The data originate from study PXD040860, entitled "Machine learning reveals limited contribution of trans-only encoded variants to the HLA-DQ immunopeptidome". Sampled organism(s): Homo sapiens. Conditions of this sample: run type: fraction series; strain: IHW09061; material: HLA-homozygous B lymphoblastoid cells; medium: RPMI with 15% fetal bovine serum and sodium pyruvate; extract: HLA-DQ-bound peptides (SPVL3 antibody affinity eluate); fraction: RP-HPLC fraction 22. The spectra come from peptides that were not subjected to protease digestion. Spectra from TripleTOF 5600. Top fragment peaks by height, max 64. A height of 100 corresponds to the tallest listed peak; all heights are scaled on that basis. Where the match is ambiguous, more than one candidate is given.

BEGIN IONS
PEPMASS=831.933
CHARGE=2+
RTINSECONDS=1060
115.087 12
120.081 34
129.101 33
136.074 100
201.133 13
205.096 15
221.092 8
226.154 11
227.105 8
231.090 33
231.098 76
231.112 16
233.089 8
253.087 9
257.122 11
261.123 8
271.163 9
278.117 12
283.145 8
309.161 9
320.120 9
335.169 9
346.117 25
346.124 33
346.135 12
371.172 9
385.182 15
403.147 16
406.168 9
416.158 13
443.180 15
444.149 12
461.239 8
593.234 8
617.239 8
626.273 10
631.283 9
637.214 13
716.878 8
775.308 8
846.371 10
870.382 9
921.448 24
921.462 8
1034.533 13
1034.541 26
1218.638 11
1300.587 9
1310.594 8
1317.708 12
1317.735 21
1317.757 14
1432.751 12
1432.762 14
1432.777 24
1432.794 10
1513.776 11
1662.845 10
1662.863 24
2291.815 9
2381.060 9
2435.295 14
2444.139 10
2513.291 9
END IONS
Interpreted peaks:
Imm-Y	136.074
b2	226.154
y2	231.098
y3	346.124
b13++	716.878
b8	921.448
b9	1034.533
b11	1218.638
b12	1317.735
b13	1432.751
parent	1662.845
Rank 1: KPKMGYTDILAVDPD (confidence 0.90)
PTMs: none; Monoisotopic mass: 1661.8335 Da; Intensity explained: 32%; Protein: Desmocollin-3 (DSC3, Q14574); Location: 586-600; Organism: Homo sapiens; Measured neutral mass: 1661.851 Da